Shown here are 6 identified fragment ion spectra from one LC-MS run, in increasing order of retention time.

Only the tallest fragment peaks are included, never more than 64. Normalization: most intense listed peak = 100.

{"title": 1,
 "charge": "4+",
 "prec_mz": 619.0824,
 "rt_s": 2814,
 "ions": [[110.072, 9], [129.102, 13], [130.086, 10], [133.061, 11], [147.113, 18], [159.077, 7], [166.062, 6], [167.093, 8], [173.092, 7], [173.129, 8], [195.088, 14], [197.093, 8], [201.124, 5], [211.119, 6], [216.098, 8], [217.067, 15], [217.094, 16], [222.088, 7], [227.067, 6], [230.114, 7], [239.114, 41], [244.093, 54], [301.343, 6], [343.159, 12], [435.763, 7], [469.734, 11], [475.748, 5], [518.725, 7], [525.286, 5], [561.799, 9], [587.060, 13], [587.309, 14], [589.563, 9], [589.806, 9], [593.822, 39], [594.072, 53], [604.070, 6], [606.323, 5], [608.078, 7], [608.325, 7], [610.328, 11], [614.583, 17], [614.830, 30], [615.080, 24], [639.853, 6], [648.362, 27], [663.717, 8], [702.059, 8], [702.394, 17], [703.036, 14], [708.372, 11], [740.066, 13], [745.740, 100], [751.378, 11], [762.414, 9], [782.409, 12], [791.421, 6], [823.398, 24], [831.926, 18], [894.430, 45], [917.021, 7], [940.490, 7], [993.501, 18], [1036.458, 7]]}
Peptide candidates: {"THMDRPLVVEPGRDGLRGPVGSK": "90%"}
Formula: C105H177N35O32S; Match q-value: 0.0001; Protein's organism: Mus musculus; Neutral mass: 2472.300 Da; Order taken from the database: P6-V8, P11-D14, G15-S22
Peak labels: Imm-H 110.072; y1-H2O 129.102; y1-NH3 130.086; y1 147.113; a2 211.119; b2 239.114; y9^2+ 435.763; b8^2+ 475.748; b9^2+ 525.286; b10^2+ 589.806; y22^4+ 593.822; y22^4+ isotope 594.072; parent-H2O^4+ 614.583; parent-NH3^4+ 614.830; parent-NH3^4+ isotope 615.080; y13-NH3^2+ 639.853; y13^2+ 648.362; y19^3+ 663.717; y20^3+ 702.059; y20^3+ isotope 702.394; y21^3+ 745.740; y15^2+ 762.414; y22^3+ 791.421; y18^2+ 917.021

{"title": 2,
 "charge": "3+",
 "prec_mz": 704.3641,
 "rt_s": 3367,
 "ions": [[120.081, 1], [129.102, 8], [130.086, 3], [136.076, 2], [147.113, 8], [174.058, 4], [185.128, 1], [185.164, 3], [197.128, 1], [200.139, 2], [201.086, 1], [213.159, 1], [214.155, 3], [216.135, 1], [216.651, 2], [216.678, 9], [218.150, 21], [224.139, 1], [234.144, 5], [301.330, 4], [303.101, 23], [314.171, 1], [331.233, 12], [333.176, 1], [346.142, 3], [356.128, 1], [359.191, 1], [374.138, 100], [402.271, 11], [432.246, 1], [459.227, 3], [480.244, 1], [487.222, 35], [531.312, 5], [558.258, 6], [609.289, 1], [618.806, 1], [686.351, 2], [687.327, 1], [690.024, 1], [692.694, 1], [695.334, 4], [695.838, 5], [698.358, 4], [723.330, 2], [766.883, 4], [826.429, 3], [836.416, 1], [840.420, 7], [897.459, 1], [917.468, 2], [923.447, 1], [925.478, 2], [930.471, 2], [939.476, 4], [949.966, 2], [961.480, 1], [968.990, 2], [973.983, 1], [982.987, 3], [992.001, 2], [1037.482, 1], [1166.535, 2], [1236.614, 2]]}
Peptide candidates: {"VLESEEGRREYLAFPTSK": "90%"}
Formula: C93H147N25O31; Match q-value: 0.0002; Protein's organism: Mus musculus; Neutral mass: 2110.070 Da; Order taken from the database: V1-L2, E3-E6, G7-A13, P15-T16
Peak labels: Imm-F 120.081; y1-H2O 129.102; y1-NH3 130.086; Imm-Y 136.076; y1 147.113; a2 185.164; b2 213.159; y2-H2O 216.135; y2 234.144; y4 432.246; b6 687.327; parent-H2O^3+ 698.358; b13^2+ 766.883; b14^2+ 840.420; b16-H2O^2+ 930.471; b16^2+ 939.476; y16^2+ 949.966; b17-H2O^2+ 973.983; b17^2+ 982.987
Probable co-eluting peptide: QLENSLNEFGEK [z=2] - y3 333.176; y4 480.244; y5 609.289; y6 723.330; y7 836.416; y8 923.447; y9 1037.482; y10 1166.535

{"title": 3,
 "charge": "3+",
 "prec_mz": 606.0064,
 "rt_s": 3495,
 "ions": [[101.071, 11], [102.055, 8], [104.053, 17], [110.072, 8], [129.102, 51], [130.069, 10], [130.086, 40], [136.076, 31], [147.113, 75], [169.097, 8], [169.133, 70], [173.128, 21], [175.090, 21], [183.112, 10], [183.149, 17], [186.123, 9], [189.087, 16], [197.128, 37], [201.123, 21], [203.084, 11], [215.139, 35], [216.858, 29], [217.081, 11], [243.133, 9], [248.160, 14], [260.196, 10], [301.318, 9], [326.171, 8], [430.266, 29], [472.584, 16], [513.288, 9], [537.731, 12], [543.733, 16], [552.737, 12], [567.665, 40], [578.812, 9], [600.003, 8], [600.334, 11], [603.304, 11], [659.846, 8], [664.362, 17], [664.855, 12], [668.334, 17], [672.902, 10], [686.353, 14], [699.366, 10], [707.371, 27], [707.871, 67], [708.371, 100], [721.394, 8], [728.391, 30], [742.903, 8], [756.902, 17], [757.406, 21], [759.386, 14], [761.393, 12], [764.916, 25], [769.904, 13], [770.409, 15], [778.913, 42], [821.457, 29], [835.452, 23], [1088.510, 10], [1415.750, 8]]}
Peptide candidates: {"DAREPVIGARYVQTLK": "90%"}
Formula: C80H134N24O24; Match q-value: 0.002; Protein's organism: Mus musculus; Neutral mass: 1814.997 Da; Order taken from the database: A2-E4, P5-V6, I7-V12
Peak labels: Imm-Q 101.071; Imm-E 102.055; y1-H2O 129.102; y1-NH3 130.086; Imm-Y 136.076; y1 147.113; y2 260.196; internal EPV 326.171; y15^3+ 567.665; parent-H2O^3+ 600.003; parent-NH3^3+ 600.334; b12^2+ 664.362; b6 668.334; y12^2+ 672.902; b13^2+ 728.391; b14-H2O^2+ 769.904; b14-H2O^2+ isotope 770.409; b14^2+ 778.913; b15^2+ 835.452

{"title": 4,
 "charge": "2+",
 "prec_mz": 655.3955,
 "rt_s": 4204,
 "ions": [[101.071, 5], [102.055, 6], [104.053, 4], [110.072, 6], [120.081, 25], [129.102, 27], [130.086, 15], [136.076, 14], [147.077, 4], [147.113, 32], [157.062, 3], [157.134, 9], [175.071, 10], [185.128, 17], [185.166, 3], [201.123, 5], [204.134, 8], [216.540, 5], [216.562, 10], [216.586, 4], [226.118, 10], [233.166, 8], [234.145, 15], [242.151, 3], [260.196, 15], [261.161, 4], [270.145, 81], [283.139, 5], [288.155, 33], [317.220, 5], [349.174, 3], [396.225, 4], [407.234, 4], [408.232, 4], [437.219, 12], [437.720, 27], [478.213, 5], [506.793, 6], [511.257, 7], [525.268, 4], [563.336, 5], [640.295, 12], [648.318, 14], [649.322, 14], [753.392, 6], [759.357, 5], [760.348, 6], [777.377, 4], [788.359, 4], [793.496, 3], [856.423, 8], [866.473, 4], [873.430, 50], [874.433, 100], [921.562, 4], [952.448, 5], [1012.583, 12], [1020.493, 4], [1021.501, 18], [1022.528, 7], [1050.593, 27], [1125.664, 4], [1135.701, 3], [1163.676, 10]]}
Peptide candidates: {"ALLPRLEQELK": "99%"}
Formula: C59H104N16O17; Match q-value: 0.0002; Protein's organism: Mus musculus; Neutral mass: 1308.776 Da; Order taken from the database: A1-L2, P4-E7
Peak labels: Imm-Q 101.071; Imm-E 102.055; y1-H2O 129.102; y1-NH3 130.086; y1 147.113; a2 157.134; b2 185.128; y2 260.196; y8^2+ 506.793; y9^2+ 563.336; b7 793.496; b8 921.562; y8 1012.583; b9 1050.593; y9 1125.664; b10 1163.676
Probable co-eluting peptide: SSLFPQGLEDSK [z=2] - b2 175.071; y2 234.145; b3 288.155; y3 349.174; y4 478.213; y6 648.318; y8 873.430

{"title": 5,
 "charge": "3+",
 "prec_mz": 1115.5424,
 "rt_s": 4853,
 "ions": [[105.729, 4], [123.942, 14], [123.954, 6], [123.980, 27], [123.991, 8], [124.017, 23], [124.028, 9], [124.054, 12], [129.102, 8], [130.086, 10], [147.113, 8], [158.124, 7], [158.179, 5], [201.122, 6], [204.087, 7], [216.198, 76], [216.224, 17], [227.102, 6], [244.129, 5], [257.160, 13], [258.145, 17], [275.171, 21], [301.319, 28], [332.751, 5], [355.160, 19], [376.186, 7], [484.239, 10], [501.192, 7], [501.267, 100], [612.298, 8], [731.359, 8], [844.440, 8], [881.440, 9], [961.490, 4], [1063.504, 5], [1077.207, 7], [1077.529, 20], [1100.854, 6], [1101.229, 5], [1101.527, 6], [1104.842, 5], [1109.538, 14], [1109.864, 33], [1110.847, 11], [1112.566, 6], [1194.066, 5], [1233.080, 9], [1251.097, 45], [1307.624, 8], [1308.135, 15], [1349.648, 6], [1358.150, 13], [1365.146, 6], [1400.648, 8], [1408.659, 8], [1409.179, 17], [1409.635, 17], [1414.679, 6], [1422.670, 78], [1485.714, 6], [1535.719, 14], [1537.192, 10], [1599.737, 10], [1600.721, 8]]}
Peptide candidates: {"DLFYVSRPPLARSSPAYCTSSSDITEPEQK": "90%"}
Formula: C146H226N38O50S; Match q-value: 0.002; Protein's organism: Mus musculus; Neutral mass: 3343.605 Da; Order taken from the database: D1-F3, Y4-R7, P8-D23, P27-E28
Peak labels: y1-H2O 129.102; y1-NH3 130.086; y1 147.113; a2 201.122; internal EP 227.102; y2-H2O 257.160; y2-NH3 258.145; y2 275.171; internal PEQ 355.160; b3 376.186; y4-NH3 484.239; y4 501.267; y5-H2O 612.298; y6 731.359; y7 844.440; b7 881.440; b8-NH3 961.490; parent-H2O^3+ 1109.538; parent-NH3^3+ 1109.864; b23^2+ 1251.097; b24^2+ 1307.624; b24^2+ isotope 1308.135; b25-NH3^2+ 1349.648; b25^2+ 1358.150; b26^2+ 1422.670; b28^2+ 1535.719; b29^2+ 1599.737

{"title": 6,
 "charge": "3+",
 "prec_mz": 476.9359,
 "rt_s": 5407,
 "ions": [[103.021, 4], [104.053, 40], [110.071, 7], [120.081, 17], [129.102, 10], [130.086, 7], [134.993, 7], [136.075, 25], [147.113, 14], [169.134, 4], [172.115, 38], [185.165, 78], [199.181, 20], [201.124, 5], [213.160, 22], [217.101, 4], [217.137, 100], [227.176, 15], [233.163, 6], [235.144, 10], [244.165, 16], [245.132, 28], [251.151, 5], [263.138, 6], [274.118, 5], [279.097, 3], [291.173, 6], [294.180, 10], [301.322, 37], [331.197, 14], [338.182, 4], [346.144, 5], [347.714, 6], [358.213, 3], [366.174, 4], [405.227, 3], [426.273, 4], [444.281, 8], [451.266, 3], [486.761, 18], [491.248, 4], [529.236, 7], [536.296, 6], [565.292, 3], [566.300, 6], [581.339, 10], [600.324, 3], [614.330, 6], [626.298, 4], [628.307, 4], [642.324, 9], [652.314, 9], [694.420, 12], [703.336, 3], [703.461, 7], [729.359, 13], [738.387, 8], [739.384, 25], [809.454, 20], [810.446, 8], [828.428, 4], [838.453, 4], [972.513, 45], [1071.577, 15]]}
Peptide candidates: {"MLLVYDLHLSPK": "99%"}
Formula: C67H109N15O17S; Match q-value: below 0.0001; Neutral mass: 1427.786 Da; Order taken from the database: M1-L2
Peak labels: Imm-M 104.053; Imm-H 110.071; y1-H2O 129.102; y1-NH3 130.086; Imm-Y 136.075; y1 147.113; internal LV-CO 185.165; internal LL-CO 199.181; internal LS 201.124; internal LV 213.160; a2 217.137; internal LL 227.176; internal VY-CO 235.144; y2 244.165; b2 245.132; internal LH 251.151; internal VY 263.138; internal YD 279.097; y5^2+ 291.173; y3 331.197; internal HLS 338.182; y6^2+ 347.714; b3 358.213; internal DLH 366.174; y7^2+ 405.227; y4-H2O 426.273; y4 444.281; internal LHLS 451.266; y8^2+ 486.761; internal LVYD 491.248; internal YDLH 529.236; y9^2+ 536.296; y5 581.339; y6 694.420; y7 809.454; y8 972.513; y9 1071.577

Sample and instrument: Sample species: Mus musculus. Sample conditions: strain: C57BL/10J; extract: SDS lysate, MED FASP LysC and trypsin digest. Peptides were produced with trypsin as the protease. The peptide ions were fragmented by HCD; the mass spectrometer was Q Exactive HF.